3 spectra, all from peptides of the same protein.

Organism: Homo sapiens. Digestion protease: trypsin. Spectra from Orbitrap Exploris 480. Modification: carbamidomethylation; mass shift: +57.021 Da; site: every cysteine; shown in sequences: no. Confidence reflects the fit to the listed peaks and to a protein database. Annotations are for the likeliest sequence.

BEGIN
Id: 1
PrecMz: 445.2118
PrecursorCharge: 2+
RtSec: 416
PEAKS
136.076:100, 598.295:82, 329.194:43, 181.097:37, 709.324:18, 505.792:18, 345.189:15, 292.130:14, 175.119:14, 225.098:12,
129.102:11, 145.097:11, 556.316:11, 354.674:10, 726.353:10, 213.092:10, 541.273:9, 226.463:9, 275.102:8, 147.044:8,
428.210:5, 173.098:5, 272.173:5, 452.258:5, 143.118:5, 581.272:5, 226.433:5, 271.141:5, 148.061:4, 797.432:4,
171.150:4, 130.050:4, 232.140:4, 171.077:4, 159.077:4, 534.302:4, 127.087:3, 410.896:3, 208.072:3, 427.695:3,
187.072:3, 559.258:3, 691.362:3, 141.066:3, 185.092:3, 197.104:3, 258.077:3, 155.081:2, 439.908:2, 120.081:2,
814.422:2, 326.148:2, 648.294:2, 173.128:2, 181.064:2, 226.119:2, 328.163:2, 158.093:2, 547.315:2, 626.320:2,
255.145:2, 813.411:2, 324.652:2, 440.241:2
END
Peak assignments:
175.12	y1 +R
272.17	y2 +P
329.19	y3 +G
541.27	y5 +PD
271.14	y5++
598.30	y6 +G
726.35	y7 +Q
292.13	b2 +YQ
158.09	y1-NH3
255.15	y2-NH3
581.27	y6-NH3
709.32	y7-NH3
354.67	y7-H2O++
275.10	b2-NH3
127.09	internal GP-CO
155.08	internal GP
136.08	Y immonium
Top hit: YQGPDGPR
ID confidence: 99%

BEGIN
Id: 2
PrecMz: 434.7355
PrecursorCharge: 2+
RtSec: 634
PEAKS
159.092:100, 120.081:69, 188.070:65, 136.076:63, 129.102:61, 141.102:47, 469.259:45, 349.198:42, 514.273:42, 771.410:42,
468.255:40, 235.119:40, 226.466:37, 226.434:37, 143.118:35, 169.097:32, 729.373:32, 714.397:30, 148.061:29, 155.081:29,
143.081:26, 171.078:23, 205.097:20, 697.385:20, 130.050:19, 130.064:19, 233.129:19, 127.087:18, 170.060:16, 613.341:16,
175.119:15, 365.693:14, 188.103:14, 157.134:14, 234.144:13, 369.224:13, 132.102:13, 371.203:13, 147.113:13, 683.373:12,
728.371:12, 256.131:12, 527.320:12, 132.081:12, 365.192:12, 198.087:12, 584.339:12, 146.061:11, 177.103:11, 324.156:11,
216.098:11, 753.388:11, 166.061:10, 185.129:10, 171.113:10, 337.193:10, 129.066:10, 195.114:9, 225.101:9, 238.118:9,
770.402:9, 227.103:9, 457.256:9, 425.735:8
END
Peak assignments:
175.12	y1 +R
457.26	y4 +PQG
514.27	y5 +G
613.34	y6 +V
714.40	y7 +T
771.41	y8 +G
155.08	b2 +PG
256.13	b3 +T
753.39	y8-H2O
238.12	b3-H2O
337.19	b4-H2O
127.09	a2
425.74	parent-H2O++
Top hit: PGTVGPQGR
ID confidence: 99%

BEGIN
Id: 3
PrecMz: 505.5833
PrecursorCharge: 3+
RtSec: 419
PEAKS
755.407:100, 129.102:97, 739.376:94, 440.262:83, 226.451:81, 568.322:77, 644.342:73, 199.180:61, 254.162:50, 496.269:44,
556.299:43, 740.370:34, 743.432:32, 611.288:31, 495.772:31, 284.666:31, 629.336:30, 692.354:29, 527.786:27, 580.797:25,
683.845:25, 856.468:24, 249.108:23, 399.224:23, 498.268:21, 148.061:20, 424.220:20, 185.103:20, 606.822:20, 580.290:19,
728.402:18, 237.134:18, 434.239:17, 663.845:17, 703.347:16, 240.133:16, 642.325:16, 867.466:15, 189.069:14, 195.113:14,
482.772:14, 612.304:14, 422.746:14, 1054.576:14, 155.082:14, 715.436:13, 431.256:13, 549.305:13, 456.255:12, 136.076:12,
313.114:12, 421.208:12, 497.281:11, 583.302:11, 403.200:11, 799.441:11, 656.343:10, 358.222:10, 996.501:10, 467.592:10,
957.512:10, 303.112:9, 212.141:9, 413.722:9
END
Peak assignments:
629.34	y6
728.40	y7 +V
799.44	y8 +A
856.47	y9 +G
957.51	y10 +T
1054.58	y11 +P
527.79	y11++
556.30	y12++ +G
606.82	y13++ +T
663.85	y14++ +N
692.35	y15++ +G
189.07	b2 +MG
303.11	b3 +N
129.10	y1-H2O
440.26	y4-NH3
612.30	y6-NH3
683.85	y15-NH3++
Top hit: MGNTGPTGAVGDRGPK
ID confidence: 99%

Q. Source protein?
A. Collagen alpha-2(IV) chain (COL4A2, P08572).